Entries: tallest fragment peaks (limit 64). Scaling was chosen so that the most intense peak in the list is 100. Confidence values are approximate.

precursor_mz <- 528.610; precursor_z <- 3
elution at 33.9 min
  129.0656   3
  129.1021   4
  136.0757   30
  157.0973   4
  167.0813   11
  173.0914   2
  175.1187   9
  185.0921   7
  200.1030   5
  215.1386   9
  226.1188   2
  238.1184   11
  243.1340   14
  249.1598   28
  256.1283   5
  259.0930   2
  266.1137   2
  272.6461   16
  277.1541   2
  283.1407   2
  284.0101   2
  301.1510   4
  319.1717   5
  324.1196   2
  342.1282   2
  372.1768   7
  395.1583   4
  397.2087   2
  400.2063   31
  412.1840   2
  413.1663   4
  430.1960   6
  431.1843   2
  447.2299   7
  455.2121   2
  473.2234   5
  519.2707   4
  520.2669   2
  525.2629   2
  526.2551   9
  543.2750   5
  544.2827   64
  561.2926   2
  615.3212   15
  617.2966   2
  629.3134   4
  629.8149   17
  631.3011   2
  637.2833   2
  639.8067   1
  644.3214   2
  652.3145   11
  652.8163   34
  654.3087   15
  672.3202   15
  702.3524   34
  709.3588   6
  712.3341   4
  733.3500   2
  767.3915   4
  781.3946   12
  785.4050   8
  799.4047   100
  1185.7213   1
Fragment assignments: 175.12 = y1 +R, 319.17 = y3 +GS, 447.23 = y4 +Q, 544.28 = y5 +P, 272.65 = y5(2+), 615.32 = y6 +A, 702.35 = y7 +S, 799.40 = y8 +P, 400.21 = y8(2+), 243.13 = b2 +LE, 372.18 = b3 +E, 473.22 = b4 +T, 672.32 = b6 +AQ, 785.41 = b7 +L, 781.39 = y8-H2O, 455.21 = b4-H2O, 526.26 = b5-H2O, 654.31 = b6-H2O, 767.39 = b7-H2O, 215.14 = a2, 644.32 = a6, 157.10 = PS-CO internal, 167.08 = PS-H2O internal, 173.09 = TA internal, 185.09 = PS internal, 200.10 = AQ internal, 226.12 = PQ internal, 238.12 = PSA-H2O internal, 256.13 = PSA internal, 259.09 = EE internal, 283.14 = PQG internal, 301.15 = TAQ internal, 430.20 = ETAQ internal
Possible peptides:
#1 LEETAQLPSAPQGSR, probability 90%
Modified residues: none; Theoretical neutral mass: 1582.7951 Da; Intensity explained: 70%; Bonds covered: 11 of 14; Species: Homo sapiens; Order not fixed by the main ion series: L1-E2, A5-Q6, G13-S14

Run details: Origin (species): Homo sapiens. Ion dissociation was performed by HCD.